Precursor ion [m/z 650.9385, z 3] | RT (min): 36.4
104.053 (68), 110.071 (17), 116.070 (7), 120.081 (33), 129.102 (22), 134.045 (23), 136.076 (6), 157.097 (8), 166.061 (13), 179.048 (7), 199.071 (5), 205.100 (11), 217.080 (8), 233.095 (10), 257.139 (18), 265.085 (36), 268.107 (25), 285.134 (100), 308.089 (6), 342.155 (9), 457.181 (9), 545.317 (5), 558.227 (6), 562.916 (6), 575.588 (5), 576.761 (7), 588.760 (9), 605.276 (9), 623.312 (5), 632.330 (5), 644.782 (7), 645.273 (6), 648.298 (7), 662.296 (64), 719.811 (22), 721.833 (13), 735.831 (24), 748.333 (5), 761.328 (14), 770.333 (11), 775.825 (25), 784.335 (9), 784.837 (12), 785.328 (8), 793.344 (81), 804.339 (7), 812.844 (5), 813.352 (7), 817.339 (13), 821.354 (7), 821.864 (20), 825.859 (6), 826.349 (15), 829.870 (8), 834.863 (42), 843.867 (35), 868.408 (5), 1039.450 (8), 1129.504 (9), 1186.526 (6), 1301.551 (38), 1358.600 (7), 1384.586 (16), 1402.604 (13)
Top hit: FHGDTFSRGFGNFDTMD
Probability: 99%
Mods: none
Monoisotopic mass: 1949.8003 Da
Precursor mass error: -3.4 ppm
Matched intensity: 59%
Backbone bonds with an ion: 11 of 16
Protein: Uncharacterized protein LOC103514327 (LOC103514327, A0A1S3DB91)
Residues the ladder does not order: F1-H2, F6-F10
Fragment assignments:
104.053 (68) (immonium M), 110.071 (17) (immonium H), 116.070 (7) (n/a), 120.081 (33) (immonium F), 129.102 (22) (n/a), 134.045 (23) (y1), 136.076 (6) (n/a), 157.097 (8) (n/a), 166.061 (13) (n/a), 179.048 (7) (n/a), 199.071 (5) (DT-H2O internal), 205.100 (11) (TM-CO internal), 217.080 (8) (DT internal), 233.095 (10) (TM internal), 257.139 (18) (a2), 265.085 (36) (y2), 268.107 (25) (n/a), 285.134 (100) (b2), 308.089 (6) (n/a), 342.155 (9) (b3), 457.181 (9) (b4), 545.317 (5) (n/a), 558.227 (6) (b5), 562.916 (6) (n/a), 575.588 (5) (n/a), 576.761 (7) (b10++), 588.760 (9) (n/a), 605.276 (9) (b11++), 623.312 (5) (n/a), 632.330 (5) (n/a), 644.782 (7) (n/a), 645.273 (6) (n/a), 648.298 (7) (n/a), 662.296 (64) (b12++), 719.811 (22) (n/a), 721.833 (13) (n/a), 735.831 (24) (b13++), 748.333 (5) (n/a), 761.328 (14) (n/a), 770.333 (11) (n/a), 775.825 (25) (n/a), 784.335 (9) (b14-H2O++), 784.837 (12) (b14-NH3++), 785.328 (8) (n/a), 793.344 (81) (b14++), 804.339 (7) (n/a), 812.844 (5) (n/a), 813.352 (7) (n/a), 817.339 (13) (n/a), 821.354 (7) (n/a), 821.864 (20) (n/a), 825.859 (6) (n/a), 826.349 (15) (n/a), 829.870 (8) (n/a), 834.863 (42) (b15-H2O++), 843.867 (35) (b15++), 868.408 (5) (n/a), 1039.450 (8) (n/a), 1129.504 (9) (n/a), 1186.526 (6) (n/a), 1301.551 (38) (n/a), 1358.600 (7) (n/a), 1384.586 (16) (n/a), 1402.604 (13) (n/a)

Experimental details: organism=Diaphorina citri. No protease step here; the peptides were measured undigested. The measurements were made on Orbitrap Fusion Lumos.